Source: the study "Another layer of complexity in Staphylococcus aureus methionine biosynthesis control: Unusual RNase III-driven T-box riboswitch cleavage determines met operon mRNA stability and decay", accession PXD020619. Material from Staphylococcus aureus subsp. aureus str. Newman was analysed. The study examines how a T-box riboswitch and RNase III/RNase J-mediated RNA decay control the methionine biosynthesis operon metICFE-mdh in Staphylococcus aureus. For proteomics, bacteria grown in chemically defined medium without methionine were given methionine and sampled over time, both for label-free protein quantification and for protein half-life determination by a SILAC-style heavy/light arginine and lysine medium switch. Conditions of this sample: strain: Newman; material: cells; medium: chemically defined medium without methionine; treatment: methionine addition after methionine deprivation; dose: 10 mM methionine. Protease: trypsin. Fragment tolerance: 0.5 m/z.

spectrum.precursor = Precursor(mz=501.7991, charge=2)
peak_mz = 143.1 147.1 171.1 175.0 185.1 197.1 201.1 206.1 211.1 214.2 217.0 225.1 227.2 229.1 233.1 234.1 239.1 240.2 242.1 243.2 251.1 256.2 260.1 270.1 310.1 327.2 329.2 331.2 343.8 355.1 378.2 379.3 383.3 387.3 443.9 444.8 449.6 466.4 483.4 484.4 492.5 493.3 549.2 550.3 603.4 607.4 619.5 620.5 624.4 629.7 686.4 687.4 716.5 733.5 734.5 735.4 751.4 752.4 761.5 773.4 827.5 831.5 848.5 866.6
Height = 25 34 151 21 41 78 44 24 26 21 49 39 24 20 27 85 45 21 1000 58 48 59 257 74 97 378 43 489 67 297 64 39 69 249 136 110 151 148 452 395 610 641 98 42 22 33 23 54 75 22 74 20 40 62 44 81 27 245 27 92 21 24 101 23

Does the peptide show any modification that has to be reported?
Yes, a heavy SILAC label on K2 and a heavy SILAC label on K8.

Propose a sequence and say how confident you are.
NK[Label:13C(6)15N(2)]QQIIDK[Label:13C(6)15N(2)] - 99%

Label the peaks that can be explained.
  270.1 y2
  383.3 y3
  624.4 y5
  752.4 y6
  251.1 b2
  620.5 b5
  733.5 b6
  848.5 b7
  607.4 y5-NH3
  735.4 y6-NH3
  233.1 b2-H2O
  234.1 b2-NH3
  603.4 b5-NH3
  716.5 b6-NH3
  831.5 b7-NH3
  493.3 precursor-H2O++

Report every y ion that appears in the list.
y2, y3, y5 and y6.

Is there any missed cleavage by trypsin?
No, none.

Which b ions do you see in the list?
b2, b5, b6 and b7.